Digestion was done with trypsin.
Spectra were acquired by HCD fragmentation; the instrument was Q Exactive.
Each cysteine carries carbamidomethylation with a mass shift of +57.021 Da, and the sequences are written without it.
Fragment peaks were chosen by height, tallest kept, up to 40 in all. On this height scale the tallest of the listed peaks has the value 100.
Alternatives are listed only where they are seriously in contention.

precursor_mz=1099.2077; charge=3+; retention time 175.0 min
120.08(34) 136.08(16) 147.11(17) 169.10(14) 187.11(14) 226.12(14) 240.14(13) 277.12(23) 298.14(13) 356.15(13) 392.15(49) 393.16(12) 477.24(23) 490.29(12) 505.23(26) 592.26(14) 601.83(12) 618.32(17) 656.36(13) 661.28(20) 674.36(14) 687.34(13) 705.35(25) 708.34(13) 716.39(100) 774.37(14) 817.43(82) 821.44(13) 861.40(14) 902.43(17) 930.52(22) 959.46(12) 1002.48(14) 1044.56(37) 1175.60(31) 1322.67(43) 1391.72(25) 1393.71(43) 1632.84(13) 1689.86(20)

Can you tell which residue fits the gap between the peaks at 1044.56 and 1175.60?
The gap equals 131.04 and corresponds to methionine (M), which has a residue mass of 131.04.

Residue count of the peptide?
A total of 30 residues.

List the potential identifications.
1. FEDILSPAEYEALQGPAAAFMNITPEEITK	very high, 99%

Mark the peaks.
120.08 imm(F), 136.08 imm(Y), 147.11 y1, 169.10 internal-PA, 226.12 internal-GPA, 240.14 internal-PAA, 277.12 b2, 298.14 internal-PAE, 356.15 internal-PEE, 392.15 b3, 393.16 internal-FMN, 477.24 a4, 490.29 y4, 505.23 b4, 618.32 b5, 661.28 internal-PAEYEA, 687.34 b6-H2O, 705.35 b6, 716.39 y6, 817.43 y7, 930.52 y8, 1002.48 b9, 1044.56 y9, 1175.60 y10, 1322.67 y11, 1393.71 y12, 1632.84 y15, 1689.86 y16

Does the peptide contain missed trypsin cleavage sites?
No missed sites.